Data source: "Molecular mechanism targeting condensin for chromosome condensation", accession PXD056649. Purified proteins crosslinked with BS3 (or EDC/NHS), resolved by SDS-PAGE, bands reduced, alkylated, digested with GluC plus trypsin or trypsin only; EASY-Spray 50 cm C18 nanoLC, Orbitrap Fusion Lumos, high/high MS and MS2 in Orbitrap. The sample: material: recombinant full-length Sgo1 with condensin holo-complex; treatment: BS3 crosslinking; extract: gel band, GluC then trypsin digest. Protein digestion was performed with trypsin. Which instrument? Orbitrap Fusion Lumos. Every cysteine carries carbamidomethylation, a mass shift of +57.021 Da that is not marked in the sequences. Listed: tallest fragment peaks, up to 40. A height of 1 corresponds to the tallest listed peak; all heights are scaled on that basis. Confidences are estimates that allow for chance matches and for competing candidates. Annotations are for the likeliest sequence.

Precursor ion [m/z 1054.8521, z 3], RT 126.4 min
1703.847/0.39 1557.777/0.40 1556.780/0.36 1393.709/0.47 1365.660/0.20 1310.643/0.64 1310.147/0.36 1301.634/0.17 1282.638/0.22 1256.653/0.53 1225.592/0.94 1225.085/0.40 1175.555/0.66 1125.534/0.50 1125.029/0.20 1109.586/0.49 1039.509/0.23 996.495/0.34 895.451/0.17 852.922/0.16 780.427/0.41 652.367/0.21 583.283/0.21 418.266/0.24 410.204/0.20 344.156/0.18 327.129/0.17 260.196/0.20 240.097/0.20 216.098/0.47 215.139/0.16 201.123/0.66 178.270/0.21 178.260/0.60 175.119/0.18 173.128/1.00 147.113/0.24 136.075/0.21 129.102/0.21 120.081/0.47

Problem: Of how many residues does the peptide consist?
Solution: Number of residues: 28.

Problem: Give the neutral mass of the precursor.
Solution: Mass (neutral) 3161.534 Da, computed as (m/z − 1.00728) × 3.

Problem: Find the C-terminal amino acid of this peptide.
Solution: K (lysine).

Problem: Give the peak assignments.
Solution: 120.081 -> imm(F), 129.102 -> y1-H2O, 136.075 -> imm(Y), 147.113 -> y1, 173.128 -> a2, 201.123 -> b2, 215.139 -> internal LT, 216.098 -> internal SQ, 260.196 -> y2, 344.156 -> internal SQQ, 418.266 -> y4, 583.283 -> b6-H2O, 652.367 -> y6, 780.427 -> y7, 895.451 -> y8, 996.495 -> y9, 1109.586 -> y10, 1125.029 -> y19^2, 1125.534 -> y19^2 iso1, 1175.555 -> y20^2, 1225.085 -> y21^2, 1225.592 -> y21^2 iso1, 1256.653 -> y11, 1301.634 -> y23-NH3^2, 1310.147 -> y23^2, 1310.643 -> y23^2 iso1, 1365.660 -> y24-NH3^2, 1393.709 -> y12, 1556.780 -> y13, 1557.777 -> y13 iso1, 1703.847 -> y14

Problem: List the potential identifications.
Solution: SISQQGLVTGDEMLFYHFLTDQSFGTLK
Posterior probability: 99%

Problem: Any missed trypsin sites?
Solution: Missed sites: 0.